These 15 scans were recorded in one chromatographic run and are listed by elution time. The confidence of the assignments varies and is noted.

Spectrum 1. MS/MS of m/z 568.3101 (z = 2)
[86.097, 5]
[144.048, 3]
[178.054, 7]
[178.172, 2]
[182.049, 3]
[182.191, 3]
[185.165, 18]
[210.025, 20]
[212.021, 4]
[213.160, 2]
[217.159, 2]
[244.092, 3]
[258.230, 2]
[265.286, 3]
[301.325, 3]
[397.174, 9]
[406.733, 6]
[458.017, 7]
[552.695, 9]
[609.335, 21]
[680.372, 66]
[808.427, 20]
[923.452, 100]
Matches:
* LVDQAYTAVR (highly likely)
Elemental formula: C50H82N14O16 | Measured neutral mass: 1134.606 Da | Order not fixed by the main ion series: L1-V2, Y6-R10
Fragment matches:
609.335 y5
680.372 y6 +A
808.427 y7 +Q
923.452 y8 +D
213.160 b2 +LV
185.165 a2
244.092 internal DQ
86.097 L/I immonium

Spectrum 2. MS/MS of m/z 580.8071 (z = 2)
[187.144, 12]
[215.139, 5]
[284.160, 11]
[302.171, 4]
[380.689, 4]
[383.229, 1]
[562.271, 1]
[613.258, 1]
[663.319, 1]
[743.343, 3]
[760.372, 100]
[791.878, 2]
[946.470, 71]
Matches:
* TISVPTSWGGR (almost certain)
Elemental formula: C51H81N15O16 | Measured neutral mass: 1159.600 Da | Order not fixed by the main ion series: T1-I2, S7-R11
Fragment matches:
562.271 y5
663.319 y6 +T
760.372 y7 +P
380.689 y7^2
946.470 y9 +SV
215.139 b2 +TI
302.171 b3 +S
743.343 y7-NH3
284.160 b3-H2O
383.229 b4-H2O
187.144 a2

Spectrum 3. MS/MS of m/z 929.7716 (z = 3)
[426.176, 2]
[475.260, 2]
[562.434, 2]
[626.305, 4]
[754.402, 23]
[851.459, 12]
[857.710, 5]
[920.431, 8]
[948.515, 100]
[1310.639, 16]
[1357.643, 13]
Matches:
* C(cam)NVM(ox)ELSSC(cam)VPAISSSTPPPPSPTQK (about even)
Measured neutral mass: 2786.293 Da
Fragment matches:
754.402 y7
851.459 y8 +P
948.515 y9 +P
1310.639 y13

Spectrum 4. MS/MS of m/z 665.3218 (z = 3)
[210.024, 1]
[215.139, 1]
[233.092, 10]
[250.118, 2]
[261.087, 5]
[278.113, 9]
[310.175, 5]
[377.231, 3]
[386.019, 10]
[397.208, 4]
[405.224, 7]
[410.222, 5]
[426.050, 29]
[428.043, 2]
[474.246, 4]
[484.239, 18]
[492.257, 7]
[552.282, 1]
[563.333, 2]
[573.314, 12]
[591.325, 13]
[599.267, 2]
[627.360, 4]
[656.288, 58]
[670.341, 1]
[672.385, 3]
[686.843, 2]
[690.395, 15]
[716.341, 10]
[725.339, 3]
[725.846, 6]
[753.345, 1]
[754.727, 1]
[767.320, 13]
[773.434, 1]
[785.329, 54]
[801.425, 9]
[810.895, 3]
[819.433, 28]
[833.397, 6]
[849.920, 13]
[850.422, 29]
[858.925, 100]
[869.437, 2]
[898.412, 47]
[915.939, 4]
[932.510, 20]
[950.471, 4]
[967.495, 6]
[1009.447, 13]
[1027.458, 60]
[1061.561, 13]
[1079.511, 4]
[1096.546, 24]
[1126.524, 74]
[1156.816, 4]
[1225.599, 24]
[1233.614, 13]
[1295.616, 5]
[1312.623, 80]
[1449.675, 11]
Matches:
* YNPGLHSVVELEGDSSYK (almost certain)
Elemental formula: C88H132N22O31 | Measured neutral mass: 1992.944 Da | Order not fixed by the main ion series: P3-L5, Y17-K18
Fragment matches:
310.175 y2 +YK
397.208 y3 +S
484.239 y4 +S
599.267 y5 +D
656.288 y6 +G
785.329 y7 +E
898.412 y8 +L
1027.458 y9 +E
1126.524 y10 +V
1225.599 y11 +V
1312.623 y12 +S
1449.675 y13 +H
725.339 y13^2
858.925 y16^2 +PGL
915.939 y17^2 +N
278.113 b2 +YN
967.495 b9
1096.546 b10 +E
767.320 y7-H2O
1009.447 y9-H2O
716.341 y13-H2O^2
849.920 y16-H2O^2
261.087 b2-NH3
850.422 b8-H2O
950.471 b9-NH3
1079.511 b10-NH3
250.118 a2
405.224 internal PGLH
492.257 internal PGLHS
591.325 internal PGLHSV

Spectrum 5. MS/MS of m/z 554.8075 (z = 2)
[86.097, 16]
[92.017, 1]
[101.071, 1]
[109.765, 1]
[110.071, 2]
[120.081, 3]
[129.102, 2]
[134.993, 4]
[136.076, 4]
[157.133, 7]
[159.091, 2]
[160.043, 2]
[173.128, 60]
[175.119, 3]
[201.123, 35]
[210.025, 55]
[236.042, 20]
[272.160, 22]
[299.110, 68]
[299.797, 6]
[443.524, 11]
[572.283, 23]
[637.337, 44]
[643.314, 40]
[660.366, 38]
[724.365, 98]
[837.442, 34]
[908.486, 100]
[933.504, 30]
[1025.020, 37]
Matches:
* SLAISPM(ox)VFK (highly likely)
Elemental formula: C51H85N11O14S | Measured neutral mass: 1107.600 Da | Order not fixed by the main ion series: S1-L2, P6-K10
Fragment matches:
637.337 y5
724.365 y6 +S
837.442 y7 +I
908.486 y8 +A
201.123 b2 +SL
272.160 b3 +A
129.102 y1-H2O
660.366 y6-CH4SO
173.128 a2
86.097 L/I immonium
120.081 F immonium

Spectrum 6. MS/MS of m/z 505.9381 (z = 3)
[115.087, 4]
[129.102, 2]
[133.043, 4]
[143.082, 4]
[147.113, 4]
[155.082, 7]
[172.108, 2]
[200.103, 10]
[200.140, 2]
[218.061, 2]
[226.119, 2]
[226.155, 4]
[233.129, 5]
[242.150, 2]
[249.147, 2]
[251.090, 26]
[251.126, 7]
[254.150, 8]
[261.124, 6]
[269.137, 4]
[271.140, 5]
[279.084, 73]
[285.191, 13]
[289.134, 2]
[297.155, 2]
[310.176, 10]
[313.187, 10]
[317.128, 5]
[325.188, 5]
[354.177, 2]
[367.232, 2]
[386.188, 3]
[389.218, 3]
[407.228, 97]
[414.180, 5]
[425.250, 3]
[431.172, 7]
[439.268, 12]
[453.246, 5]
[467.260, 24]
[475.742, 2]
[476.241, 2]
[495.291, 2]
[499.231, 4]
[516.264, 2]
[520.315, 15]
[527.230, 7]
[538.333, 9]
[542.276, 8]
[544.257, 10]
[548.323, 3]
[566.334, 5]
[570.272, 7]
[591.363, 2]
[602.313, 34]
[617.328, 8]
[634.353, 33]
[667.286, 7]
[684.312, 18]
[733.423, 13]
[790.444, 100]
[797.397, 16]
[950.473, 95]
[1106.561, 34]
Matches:
* AAGLPGVC(cam)GVNIPYK (almost certain)
Elemental formula: C68H110N18O19S | Measured neutral mass: 1514.792 Da | Order not fixed by the main ion series: none
Fragment matches:
147.113 y1 +K
310.176 y2 +Y
407.228 y3 +P
520.315 y4 +I
634.353 y5 +N
733.423 y6 +V
790.444 y7 +G
950.473 y8 +C(cam)
475.742 y8^2
1106.561 y10 +GV
602.313 y11^2 +P
143.082 b2 +AA
200.103 b3 +G
313.187 b4 +L
467.260 b6 +PG
566.334 b7 +V
129.102 y1-H2O
389.218 y3-H2O
617.328 y5-NH3
548.323 b7-H2O
115.087 a2
172.108 a3
285.191 a4
439.268 a6
538.333 a7
155.082 internal PG
218.061 internal C(cam)G
233.129 internal PY-CO
242.150 internal AGL
254.150 internal PGV
261.124 internal PY
271.140 internal GVN
317.128 internal GVC(cam)
325.188 internal NIP
367.232 internal LPGV
414.180 internal PGVC(cam)
431.172 internal C(cam)GVN
570.272 internal PGVC(cam)GV
133.043 C(cam) immonium
476.241 y8^2 iso1

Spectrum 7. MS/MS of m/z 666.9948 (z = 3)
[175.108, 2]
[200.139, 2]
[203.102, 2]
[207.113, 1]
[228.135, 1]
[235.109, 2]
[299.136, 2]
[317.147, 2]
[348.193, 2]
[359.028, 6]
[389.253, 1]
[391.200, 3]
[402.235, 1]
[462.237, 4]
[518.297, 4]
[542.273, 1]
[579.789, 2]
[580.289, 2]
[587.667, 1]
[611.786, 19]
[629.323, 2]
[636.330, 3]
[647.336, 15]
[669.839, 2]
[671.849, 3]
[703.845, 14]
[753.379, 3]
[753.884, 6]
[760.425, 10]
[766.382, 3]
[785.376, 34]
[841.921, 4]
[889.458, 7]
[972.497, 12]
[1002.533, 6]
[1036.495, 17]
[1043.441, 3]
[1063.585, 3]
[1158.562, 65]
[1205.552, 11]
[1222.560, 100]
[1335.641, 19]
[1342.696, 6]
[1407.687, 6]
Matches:
* TTNLYAIGEM(ox)EIEENKK (almost certain)
Elemental formula: C85H139N21O32S | Measured neutral mass: 1997.963 Da | Order not fixed by the main ion series: G8-E9, N15-K17
Fragment matches:
389.253 y3 +NKK
518.297 y4 +E
647.336 y5 +E
760.425 y6 +I
889.458 y7 +E
1036.495 y8 +M(ox)
1222.560 y10 +GE
611.786 y10^2
1335.641 y11 +I
703.845 y12^2 +A
785.376 y13^2 +Y
841.921 y14^2 +L
203.102 b2 +TT
317.147 b3 +N
629.323 y5-H2O
972.497 y8-CH4SO
1158.562 y10-CH4SO
1205.552 y10-NH3
579.789 y10-CH4SO^2
671.849 y12-CH4SO^2
753.379 y13-CH4SO^2
299.136 b3-H2O
175.108 a2
200.139 internal NL-CO
207.113 internal YA-CO
228.135 internal NL
235.109 internal YA
348.193 internal LYA
391.200 internal NLY
462.237 internal NLYA

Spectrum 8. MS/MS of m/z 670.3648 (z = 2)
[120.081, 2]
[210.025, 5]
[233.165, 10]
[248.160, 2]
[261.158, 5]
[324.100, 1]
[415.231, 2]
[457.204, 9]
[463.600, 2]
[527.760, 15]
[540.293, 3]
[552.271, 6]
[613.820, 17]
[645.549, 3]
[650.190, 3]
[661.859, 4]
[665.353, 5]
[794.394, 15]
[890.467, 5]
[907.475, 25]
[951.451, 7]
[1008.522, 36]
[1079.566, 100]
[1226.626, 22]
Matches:
* FLTETVFAAVNK (less likely)
Measured neutral mass: 1338.715 Da
Fragment matches:
540.293 y10^2
261.158 b2 +FL
1079.566 b10
233.165 a2
661.859 precursor-NH3^2
120.081 F immonium

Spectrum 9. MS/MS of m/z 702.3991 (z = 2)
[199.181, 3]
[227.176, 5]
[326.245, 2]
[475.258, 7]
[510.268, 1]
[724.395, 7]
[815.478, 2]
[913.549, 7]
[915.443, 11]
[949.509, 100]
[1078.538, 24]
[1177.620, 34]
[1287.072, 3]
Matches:
* ILVEPQTLTFSR (highly likely)
Elemental formula: C64H106N16O19 | Measured neutral mass: 1402.784 Da | Order not fixed by the main ion series: P5-Q6, T7-L8, T9-R12
Fragment matches:
510.268 y4
724.395 y6 +TL
949.509 y8 +PQ
475.258 y8^2
1078.538 y9 +E
1177.620 y10 +V
227.176 b2 +IL
326.245 b3 +V
199.181 a2

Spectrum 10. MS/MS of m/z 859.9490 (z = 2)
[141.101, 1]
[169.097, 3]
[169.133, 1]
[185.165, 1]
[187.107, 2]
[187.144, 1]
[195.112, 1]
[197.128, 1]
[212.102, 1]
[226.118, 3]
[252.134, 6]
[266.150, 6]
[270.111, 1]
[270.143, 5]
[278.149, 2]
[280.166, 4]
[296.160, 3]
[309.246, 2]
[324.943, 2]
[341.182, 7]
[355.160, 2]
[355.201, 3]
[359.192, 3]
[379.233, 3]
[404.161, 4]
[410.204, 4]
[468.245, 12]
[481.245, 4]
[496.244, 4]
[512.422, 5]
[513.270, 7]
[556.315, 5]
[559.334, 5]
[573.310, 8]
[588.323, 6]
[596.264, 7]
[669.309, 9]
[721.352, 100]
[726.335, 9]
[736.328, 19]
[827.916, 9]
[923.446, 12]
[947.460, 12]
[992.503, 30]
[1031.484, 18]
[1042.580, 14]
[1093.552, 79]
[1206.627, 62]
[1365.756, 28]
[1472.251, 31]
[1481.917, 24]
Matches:
* LGDNLLTGTIPNTFDK (highly likely)
Elemental formula: C76H123N19O26 | Measured neutral mass: 1717.883 Da | Order not fixed by the main ion series: L1-L5, T9-I10, P11-K16
Fragment matches:
721.352 y6
468.245 y8^2 +TI
992.503 y9 +G
1093.552 y10 +T
1206.627 y11 +L
513.270 b5
496.244 b5-NH3
212.102 internal PN

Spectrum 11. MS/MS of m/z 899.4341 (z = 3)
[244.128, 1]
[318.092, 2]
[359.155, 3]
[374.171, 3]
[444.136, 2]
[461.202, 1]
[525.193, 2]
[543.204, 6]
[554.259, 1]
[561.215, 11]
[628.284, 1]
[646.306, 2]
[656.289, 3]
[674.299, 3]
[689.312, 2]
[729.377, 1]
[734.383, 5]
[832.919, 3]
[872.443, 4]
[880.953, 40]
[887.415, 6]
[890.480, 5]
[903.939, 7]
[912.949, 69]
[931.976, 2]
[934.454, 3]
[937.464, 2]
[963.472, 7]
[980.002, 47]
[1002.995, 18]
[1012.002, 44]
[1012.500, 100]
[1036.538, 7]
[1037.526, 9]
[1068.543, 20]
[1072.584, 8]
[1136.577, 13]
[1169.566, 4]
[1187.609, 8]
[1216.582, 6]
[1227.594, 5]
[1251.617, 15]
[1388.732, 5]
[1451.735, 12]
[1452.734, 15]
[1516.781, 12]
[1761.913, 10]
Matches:
* SGVDSDIPTPFESLDVM(ox)RPQFTNK (almost certain)
Elemental formula: C117H182N30O41S | Measured neutral mass: 2695.280 Da | Order not fixed by the main ion series: S1-V3, S5-D6, P10-E12, S13-L14, P19-K24
Fragment matches:
734.383 y6
890.480 y7 +R
1037.526 y8 +M(ox)
1136.577 y9 +V
1251.617 y10 +D
1451.735 y12 +SL
912.949 y15^2 +PFE
963.472 y16^2 +T
1012.002 y17^2 +P
1068.543 y18^2 +I
1169.566 y20^2 +SD
244.128 b3 +SGV
359.155 b4 +D
561.215 b6 +SD
674.299 b7 +I
1072.584 y9-CH4SO
1187.609 y10-CH4SO
1516.781 y13-CH4SO
880.953 y15-CH4SO^2
903.939 y15-H2O^2
980.002 y17-CH4SO^2
1002.995 y17-H2O^2
1036.538 y18-CH4SO^2
543.204 b6-H2O
656.289 b7-H2O
646.306 a7
318.092 internal DSD
374.171 internal PFE
461.202 internal PFES
689.312 internal PFESLD
1012.500 y17^2 iso1
1452.734 y12 iso1

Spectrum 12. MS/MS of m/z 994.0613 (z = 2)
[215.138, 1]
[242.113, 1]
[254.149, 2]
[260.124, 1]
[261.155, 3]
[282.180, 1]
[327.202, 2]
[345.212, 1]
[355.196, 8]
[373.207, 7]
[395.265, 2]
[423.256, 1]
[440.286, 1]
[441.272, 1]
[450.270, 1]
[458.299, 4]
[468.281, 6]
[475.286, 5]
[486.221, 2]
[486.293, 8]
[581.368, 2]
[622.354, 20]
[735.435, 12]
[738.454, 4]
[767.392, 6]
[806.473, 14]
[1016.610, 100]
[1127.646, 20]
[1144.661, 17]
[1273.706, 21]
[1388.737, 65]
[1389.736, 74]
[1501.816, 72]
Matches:
* ITGTLIDEQPIAIFTINK (almost certain)
Elemental formula: C91H151N21O28 | Measured neutral mass: 1986.108 Da | Order not fixed by the main ion series: I1-T2, G3-T4, P10-I11, T15-I16, N17-K18
Fragment matches:
261.155 y2 +NK
475.286 y4 +TI
622.354 y5 +F
735.435 y6 +I
806.473 y7 +A
1016.610 y9 +PI
1144.661 y10 +Q
1273.706 y11 +E
1388.737 y12 +D
1501.816 y13 +I
215.138 b2 +IT
373.207 b4 +GT
486.293 b5 +L
1127.646 y10-NH3
254.149 b3-H2O
355.196 b4-H2O
468.281 b5-H2O
581.368 b6-H2O
345.212 a4
458.299 a5
242.113 internal TGT-H2O
260.124 internal TGT
282.180 internal PIA
395.265 internal PIAI
486.221 internal IDEQ
1389.736 y12 iso1

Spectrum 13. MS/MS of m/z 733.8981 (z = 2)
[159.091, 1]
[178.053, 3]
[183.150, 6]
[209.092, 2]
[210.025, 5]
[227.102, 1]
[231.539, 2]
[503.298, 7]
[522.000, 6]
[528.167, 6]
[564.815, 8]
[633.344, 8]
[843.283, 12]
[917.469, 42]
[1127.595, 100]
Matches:
* EPIPIDGLEGLWK (highly likely)
Elemental formula: C69H107N15O20 | Measured neutral mass: 1465.782 Da | Order not fixed by the main ion series: E1-P2, P4-I5, D6-E9, G10-K13
Fragment matches:
503.298 y4
917.469 y8
1127.595 y10 +PI
227.102 b2 +EP
209.092 b2-H2O
159.091 W immonium

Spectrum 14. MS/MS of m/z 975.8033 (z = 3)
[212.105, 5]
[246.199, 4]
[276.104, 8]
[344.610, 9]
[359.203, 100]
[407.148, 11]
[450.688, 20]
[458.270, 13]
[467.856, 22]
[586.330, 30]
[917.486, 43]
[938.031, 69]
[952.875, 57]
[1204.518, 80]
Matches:
* YIPSNTFSYYDQVLDTTAM(ox)LGAVPSR (about even)
Measured neutral mass: 2924.388 Da
Fragment matches:
359.203 y3 +PSR
458.270 y4 +V
586.330 y6 +GA
917.486 y9 +AM(ox)L

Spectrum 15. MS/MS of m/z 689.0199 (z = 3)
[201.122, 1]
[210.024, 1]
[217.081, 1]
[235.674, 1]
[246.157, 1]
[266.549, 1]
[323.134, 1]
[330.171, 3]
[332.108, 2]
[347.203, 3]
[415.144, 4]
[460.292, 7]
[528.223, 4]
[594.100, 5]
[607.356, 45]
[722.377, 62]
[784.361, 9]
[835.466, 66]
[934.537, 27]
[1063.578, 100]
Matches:
* TDDTIQQTVEVIDFLTAR (almost certain)
Elemental formula: C89H145N23O33 | Measured neutral mass: 2064.038 Da | Order not fixed by the main ion series: T1-D2, T4-V9, A17-R18
Fragment matches:
246.157 y2 +AR
347.203 y3 +T
460.292 y4 +L
607.356 y5 +F
722.377 y6 +D
835.466 y7 +I
934.537 y8 +V
1063.578 y9 +E
217.081 b2 +TD
332.108 b3 +D
415.144 b4-H2O
528.223 b5-H2O
201.122 internal TV

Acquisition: enzyme=trypsin. Which instrument? Q Exactive.